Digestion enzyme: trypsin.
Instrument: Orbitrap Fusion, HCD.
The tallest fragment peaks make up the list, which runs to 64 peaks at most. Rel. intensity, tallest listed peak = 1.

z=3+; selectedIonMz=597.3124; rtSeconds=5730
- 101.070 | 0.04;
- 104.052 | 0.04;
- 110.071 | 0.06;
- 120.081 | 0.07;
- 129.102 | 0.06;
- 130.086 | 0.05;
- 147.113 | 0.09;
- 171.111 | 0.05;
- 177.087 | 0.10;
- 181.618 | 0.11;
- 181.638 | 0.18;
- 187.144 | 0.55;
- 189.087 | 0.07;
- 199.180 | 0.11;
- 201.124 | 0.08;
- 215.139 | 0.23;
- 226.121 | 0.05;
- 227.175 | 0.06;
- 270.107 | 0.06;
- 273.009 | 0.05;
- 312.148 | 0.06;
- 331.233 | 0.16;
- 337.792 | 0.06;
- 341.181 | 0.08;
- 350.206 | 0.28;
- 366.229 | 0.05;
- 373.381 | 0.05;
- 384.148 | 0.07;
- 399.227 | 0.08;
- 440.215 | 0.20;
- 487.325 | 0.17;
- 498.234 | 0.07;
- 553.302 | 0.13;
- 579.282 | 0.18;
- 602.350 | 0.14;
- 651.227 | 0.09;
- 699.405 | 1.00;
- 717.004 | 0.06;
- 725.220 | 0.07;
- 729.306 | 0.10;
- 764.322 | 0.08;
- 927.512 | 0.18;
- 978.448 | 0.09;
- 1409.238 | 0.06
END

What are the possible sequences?
#1 TILSSETMDIPDGVAIK - high, 99%

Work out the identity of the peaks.
104.052 (immonium M); 129.102 (y1-H2O); 130.086 (y1-NH3); 147.113 (y1); 171.111 (int(VA)); 187.144 (a2); 199.180 (int(IL-CO)); 201.124 (int(LS)); 215.139 (b2); 227.175 (int(IL)); 270.107 (int(PDG)); 331.233 (y3); 350.206 (y7++); 440.215 (int(PDGVA)); 487.325 (y5); 553.302 (int(PDGVAI)); 602.350 (y6); 699.405 (y7); 927.512 (y9); 978.448 (b9)